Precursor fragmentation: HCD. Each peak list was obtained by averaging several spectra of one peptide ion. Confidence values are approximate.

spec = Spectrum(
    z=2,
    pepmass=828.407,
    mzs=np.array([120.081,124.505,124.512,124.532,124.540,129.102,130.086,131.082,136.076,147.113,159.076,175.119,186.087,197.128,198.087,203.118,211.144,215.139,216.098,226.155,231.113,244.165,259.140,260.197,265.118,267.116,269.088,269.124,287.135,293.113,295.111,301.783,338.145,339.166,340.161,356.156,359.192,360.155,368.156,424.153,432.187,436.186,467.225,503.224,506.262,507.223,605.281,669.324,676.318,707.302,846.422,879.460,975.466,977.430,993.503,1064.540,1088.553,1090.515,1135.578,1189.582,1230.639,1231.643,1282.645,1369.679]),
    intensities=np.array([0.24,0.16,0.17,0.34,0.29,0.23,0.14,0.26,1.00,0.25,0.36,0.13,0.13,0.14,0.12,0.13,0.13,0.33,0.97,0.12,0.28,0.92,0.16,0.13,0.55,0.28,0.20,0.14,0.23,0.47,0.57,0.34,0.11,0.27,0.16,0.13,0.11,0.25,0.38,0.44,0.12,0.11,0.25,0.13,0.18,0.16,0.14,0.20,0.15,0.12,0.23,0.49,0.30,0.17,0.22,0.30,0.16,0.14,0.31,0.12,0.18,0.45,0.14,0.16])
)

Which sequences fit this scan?
SAGASFAANPLYFDPK
Chance of being right: 0.99

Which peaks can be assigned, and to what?
120.081 imm(F), 129.102 y1-H2O, 130.086 y1-NH3, 131.082 a2, 136.076 imm(Y), 147.113 y1, 159.076 b2, 186.087 int. AN, 198.087 b3-H2O, 211.144 int. PL, 216.098 b3, 226.155 y2-H2O, 244.165 y2, 259.140 a4, 269.124 b4-H2O, 287.135 b4, 356.156 b5-H2O, 359.192 y3, 360.155 int. FDP, 503.224 b6-H2O, 506.262 y4, 669.324 y5, 879.460 y7, 993.503 y8, 1064.540 y9, 1135.578 y10, 1282.645 y11, 1369.679 y12

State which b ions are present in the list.
b2, b3 and b4.